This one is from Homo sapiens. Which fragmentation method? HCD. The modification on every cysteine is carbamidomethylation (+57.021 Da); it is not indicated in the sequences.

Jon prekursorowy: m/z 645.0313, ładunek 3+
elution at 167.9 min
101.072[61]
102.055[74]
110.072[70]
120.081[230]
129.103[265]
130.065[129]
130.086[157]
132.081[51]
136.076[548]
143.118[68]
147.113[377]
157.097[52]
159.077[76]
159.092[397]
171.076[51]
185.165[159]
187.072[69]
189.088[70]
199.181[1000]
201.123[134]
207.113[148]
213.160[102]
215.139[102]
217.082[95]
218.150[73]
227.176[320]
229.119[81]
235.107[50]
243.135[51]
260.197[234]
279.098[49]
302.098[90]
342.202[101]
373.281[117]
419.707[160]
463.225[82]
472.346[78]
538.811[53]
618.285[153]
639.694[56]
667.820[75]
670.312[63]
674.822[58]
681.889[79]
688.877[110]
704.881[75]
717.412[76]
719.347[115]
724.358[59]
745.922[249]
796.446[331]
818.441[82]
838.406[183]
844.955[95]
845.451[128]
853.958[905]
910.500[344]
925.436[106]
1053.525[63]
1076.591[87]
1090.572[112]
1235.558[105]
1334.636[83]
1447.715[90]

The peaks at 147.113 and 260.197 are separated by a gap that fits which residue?
They sit 113.084 apart, and that matches leucine or isoleucine (L/I) (residue mass 113.084).

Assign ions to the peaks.
* 147.113 = y1 +K
* 260.197 = y2 +L
* 373.281 = y3 +L
* 472.346 = y4 +V
* 681.889 = y12^2+
* 717.412 = y13^2+ +A
* 745.922 = y14^2+ +G
* 796.446 = y15^2+ +T
* 853.958 = y16^2+ +D
* 910.500 = y17^2+ +L
* 227.176 = b2 +IL
* 342.202 = b3 +D
* 129.103 = y1-18
* 130.086 = y1-17
* 844.955 = y16-18^2+
* 845.451 = y16-17^2+
* 199.181 = a2
* 159.077 = int TG
* 185.165 = int VL-28
* 189.088 = int DT-28
* 201.123 = int LD-28
* 213.160 = int VL
* 215.139 = int LE-28
* 217.082 = int DT
* 229.119 = int LD
* 243.135 = int LE
* 102.055 = immonium E
* 136.076 = immonium Y

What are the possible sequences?
ILDTGAAGRNSYLEVLLK
ID confidence: firm

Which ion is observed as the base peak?
The peak at m/z 199.181 belongs to a2, i.e. the first 2 residues (IL), charge 1+, minus CO.

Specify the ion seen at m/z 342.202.
m/z 342.202 is identified as b3, representing the first 3 residues (ILD), charge 1+.

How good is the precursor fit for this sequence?
The calculated m/z comes out at 645.0300, for an error of +2.1 ppm.